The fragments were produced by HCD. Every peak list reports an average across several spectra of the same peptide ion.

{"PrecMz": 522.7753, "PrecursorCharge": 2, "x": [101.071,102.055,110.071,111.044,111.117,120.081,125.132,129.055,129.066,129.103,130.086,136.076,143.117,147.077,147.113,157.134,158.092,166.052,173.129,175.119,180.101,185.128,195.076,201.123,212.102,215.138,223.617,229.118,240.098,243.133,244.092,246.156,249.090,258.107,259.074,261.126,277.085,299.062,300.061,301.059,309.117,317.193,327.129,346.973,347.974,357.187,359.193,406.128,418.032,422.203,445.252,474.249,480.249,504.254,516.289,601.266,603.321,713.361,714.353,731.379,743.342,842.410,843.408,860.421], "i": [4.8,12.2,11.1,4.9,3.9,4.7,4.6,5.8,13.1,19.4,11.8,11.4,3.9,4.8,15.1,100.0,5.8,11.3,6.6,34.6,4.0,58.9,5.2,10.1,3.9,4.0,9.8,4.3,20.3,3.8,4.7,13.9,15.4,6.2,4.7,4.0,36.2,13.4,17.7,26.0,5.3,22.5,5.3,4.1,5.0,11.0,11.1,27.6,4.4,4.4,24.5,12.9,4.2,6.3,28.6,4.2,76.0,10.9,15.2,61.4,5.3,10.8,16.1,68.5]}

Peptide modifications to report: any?
No, there is none to report.

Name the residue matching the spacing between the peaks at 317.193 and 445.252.
Spacing 128.059 -> glutamine (Q), residue mass 128.059.

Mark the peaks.
y_1 175.119; y_2 246.156; y_3 317.193; y_4 445.252; y_5 516.289; y_6 603.321; y_7 731.379; y_8 860.421; b_2 185.128; y_1-NH3 158.092; y_7-NH3 714.353; y_7-H2O 2+ 357.187; y_8-H2O 842.410; y_8-NH3 2+ 422.203; a_2 157.134; LE-CO internal 215.138; EQ-H2O internal 240.098; LE internal 243.133; EQ internal 258.107; Imm-Q 101.071; Imm-E 102.055

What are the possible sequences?
ALEQSAQAAR (secure, 99%)

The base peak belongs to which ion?
You are looking at a_2 at m/z 157.134, which corresponds to the first 2 residues (AL), charge 1+, minus CO.

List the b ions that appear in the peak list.
b2.

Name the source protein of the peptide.
Metalloprotease TldD (tldD, P0AGG8), residues 88 to 97.

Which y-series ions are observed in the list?
y1, y2, y3, y4, y5, y6, y7 and y8.